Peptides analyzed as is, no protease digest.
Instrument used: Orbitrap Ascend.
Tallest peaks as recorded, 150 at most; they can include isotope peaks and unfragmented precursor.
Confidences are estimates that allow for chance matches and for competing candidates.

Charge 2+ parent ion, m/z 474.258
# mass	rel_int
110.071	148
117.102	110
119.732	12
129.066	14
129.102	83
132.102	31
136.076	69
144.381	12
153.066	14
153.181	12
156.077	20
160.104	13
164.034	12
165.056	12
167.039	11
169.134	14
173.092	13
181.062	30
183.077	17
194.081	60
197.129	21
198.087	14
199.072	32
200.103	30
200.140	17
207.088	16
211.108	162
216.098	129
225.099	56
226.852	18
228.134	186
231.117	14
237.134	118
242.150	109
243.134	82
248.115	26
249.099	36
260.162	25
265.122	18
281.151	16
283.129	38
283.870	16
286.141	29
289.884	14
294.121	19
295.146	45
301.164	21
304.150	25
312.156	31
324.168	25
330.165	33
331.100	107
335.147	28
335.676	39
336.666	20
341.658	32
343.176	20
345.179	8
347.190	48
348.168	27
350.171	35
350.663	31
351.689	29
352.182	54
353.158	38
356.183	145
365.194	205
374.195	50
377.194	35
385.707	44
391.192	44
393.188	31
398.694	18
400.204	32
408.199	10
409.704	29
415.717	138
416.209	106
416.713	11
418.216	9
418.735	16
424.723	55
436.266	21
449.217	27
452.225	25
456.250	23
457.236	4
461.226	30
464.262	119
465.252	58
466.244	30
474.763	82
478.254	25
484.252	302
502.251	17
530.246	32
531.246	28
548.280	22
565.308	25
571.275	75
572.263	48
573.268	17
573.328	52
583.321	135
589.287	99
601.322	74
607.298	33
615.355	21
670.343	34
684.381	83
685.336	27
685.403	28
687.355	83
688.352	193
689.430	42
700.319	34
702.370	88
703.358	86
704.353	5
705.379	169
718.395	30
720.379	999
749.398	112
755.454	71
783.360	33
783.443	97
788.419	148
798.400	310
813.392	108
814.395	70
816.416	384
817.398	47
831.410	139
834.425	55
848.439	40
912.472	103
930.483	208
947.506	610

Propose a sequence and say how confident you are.
VQHVHSQL
How sure: 0.99

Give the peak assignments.
720.379 y6
947.506 parent
816.416 b7
798.400 b7-H2O
484.252 y4
365.194 b3
688.352 b6
228.134 b2
211.108 b2-NH3
110.071 H immonium
788.419 a7
831.410 y7-NH3
415.717 y7-H2O 2+
583.321 y5
216.098 internal SQ
464.262 b4
237.134 internal HV
242.150 y2-H2O
416.209 y7-NH3 2+
702.370 y6-H2O
703.358 y6-NH3
243.134 y2-NH3
601.322 b5
465.252 parent-H2O 2+
225.099 internal HS
424.723 y7 2+
352.182 y6-NH3 2+
573.328 a5
374.195 internal HVH
347.190 y3
848.439 y7
335.676 b6-H2O 2+
353.158 internal HSQ
670.343 b6-H2O
330.165 y3-NH3
132.102 y1
466.244 y4-H2O
461.226 internal HVHS
351.689 y6-H2O 2+
335.147 internal HSQ-H2O
348.168 b3-NH3
324.168 internal VHS
565.308 y5-H2O
260.162 y2
452.225 internal VHSQ
436.266 a4
301.164 b5 2+
200.140 a2
502.251 internal QHVH
207.088 internal HS-H2O
198.087 internal SQ-H2O
416.713 y7-NH3 2+ isotope